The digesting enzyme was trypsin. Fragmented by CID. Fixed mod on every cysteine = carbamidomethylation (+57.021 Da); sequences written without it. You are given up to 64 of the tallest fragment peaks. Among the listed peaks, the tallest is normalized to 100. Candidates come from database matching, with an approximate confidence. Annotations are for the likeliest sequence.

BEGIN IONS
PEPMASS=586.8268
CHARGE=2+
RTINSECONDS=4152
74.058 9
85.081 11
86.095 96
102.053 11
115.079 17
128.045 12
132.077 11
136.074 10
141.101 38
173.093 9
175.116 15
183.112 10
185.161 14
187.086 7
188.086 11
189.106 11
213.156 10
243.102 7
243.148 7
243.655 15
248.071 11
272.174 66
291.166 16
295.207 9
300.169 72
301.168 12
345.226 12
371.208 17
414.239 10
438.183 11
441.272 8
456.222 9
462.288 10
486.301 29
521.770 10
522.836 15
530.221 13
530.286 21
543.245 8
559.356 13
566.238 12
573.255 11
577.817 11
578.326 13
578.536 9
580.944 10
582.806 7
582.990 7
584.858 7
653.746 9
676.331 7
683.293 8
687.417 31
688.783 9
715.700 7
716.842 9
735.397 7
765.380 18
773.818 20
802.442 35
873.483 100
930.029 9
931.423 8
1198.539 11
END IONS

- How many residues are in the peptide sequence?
  The peptide has 11 residues.

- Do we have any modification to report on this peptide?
  Negative.

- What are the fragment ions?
  873.483 -> y9 | 86.095 -> immonium L/I | 300.169 -> b2 | 272.174 -> a2 | 802.442 -> y8 | 687.417 -> y7 | 530.286 -> y10²⁺ | 371.208 -> b3 | 175.116 -> y1 | 559.356 -> y5 | 345.226 -> y3 | 577.817 -> precursor-H2O²⁺ | 521.770 -> y10-NH3²⁺ | 173.093 -> internal AT

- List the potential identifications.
  LWADGATLGLR
Estimated confidence: 0.99

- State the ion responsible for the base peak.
  Peak at m/z 873.483, assigned y9: the last 9 residues (ADGATLGLR), charge 1+.

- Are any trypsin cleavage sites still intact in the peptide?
  There are none.

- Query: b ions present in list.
  b2 and b3.

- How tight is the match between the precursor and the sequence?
  A theoretical m/z of 586.8248 puts the error at +3.5 ppm.